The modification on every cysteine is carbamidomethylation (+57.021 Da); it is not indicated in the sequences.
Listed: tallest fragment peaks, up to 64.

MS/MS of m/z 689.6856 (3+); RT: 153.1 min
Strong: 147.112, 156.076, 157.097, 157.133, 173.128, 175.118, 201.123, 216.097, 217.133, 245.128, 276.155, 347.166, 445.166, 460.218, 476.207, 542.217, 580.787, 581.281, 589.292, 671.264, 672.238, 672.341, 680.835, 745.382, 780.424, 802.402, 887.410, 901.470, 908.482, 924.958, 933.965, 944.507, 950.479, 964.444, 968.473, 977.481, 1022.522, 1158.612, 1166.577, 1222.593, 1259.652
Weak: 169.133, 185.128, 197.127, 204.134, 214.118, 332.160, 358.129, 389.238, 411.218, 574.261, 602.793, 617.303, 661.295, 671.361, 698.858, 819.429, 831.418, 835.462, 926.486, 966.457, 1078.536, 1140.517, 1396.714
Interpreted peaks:
mz,ion
175.118,y1
347.166,y3
476.207,y4
589.292,y5
745.382,y6
802.402,y7
901.470,y8
1158.612,y11
1259.652,y12
1396.714,y13
698.858,y13^2
819.429,y15^2
933.965,y18^2
977.481,y19^2
201.123,b2
966.457,b10
1166.577,b12
924.958,y18-H2O^2
968.473,y19-H2O^2
173.128,a2
157.097,internal VG
214.118,internal GK[Formyl]
Proposed peptide: LSGGDQLHTGTVVGK[Formyl]LEGDR (confidence 0.90)
Modified residues: formylation on K15; Chemical formula: C86H143N27O32; Monoisotopic mass: 2066.0392 Da; Intensity explained: 45%; Bonds covered: 14 of 19; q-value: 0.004; Order not fixed by the main ion series: G3-D5, Q6-L7, T11-V12, G18-D19

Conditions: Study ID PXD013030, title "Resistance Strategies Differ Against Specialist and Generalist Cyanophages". Experimental condition: organism: Synechococcus; treatment: cyanophage infection. enzyme=trypsin. Instrument: Q Exactive, HCD.